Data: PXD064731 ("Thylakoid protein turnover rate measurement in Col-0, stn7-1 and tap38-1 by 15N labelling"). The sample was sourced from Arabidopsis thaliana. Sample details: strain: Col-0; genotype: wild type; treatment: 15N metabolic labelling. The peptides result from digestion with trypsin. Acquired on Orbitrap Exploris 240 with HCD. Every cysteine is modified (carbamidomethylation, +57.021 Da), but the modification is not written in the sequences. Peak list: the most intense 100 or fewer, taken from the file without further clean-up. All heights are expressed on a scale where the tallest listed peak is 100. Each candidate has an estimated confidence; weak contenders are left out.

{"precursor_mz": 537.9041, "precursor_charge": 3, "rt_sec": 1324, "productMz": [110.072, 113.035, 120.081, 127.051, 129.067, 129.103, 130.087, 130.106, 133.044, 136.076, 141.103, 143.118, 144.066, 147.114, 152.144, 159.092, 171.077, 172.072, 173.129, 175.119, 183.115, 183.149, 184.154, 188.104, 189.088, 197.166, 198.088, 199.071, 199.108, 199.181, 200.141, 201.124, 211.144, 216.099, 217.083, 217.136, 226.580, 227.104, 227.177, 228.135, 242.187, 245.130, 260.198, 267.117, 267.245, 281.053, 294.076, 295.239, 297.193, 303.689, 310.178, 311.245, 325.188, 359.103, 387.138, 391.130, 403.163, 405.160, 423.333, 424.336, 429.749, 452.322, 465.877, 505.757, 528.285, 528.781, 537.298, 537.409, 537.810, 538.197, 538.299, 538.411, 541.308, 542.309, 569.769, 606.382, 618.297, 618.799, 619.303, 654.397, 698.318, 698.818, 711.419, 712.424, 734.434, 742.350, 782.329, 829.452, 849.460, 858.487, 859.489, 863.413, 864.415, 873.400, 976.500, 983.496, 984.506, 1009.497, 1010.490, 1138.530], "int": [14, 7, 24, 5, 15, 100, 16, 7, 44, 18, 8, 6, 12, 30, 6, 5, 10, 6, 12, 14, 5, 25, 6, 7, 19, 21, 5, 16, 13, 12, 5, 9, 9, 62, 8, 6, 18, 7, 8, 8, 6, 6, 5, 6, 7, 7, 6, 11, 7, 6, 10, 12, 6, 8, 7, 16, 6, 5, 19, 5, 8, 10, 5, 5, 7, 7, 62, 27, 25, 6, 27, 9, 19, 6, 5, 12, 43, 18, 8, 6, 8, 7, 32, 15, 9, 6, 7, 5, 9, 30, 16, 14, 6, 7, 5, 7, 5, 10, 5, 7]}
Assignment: DTCPECDGAGFVRK, probability 0.99
Formula: C65H102N20O24S2
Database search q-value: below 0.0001
Measured neutral mass: 1610.690 Da
Order not fixed by the main ion series: D1-T2, G8-A9, G10-R13
Assigned peaks: 147.114 (y1) | 606.382 (y5) | 303.689 (y5++) | 734.434 (y7) | 849.460 (y8) | 1009.497 (y9) | 1138.530 (y10) | 569.769 (y10++) | 618.297 (y11++) | 698.318 (y12++) | 465.877 (y12+++) | 217.083 (b2) | 129.103 (y1-H2O) | 130.087 (y1-NH3) | 199.071 (b2-H2O) | 359.103 (b3-H2O) | 189.088 (a2) | 120.081 (immonium F) | 133.044 (immonium C(cam)) | 130.106 (y1-H2O isotope) | 618.799 (y11++ isotope) | 619.303 (y11++ 2nd isotope) | 698.818 (y12++ isotope)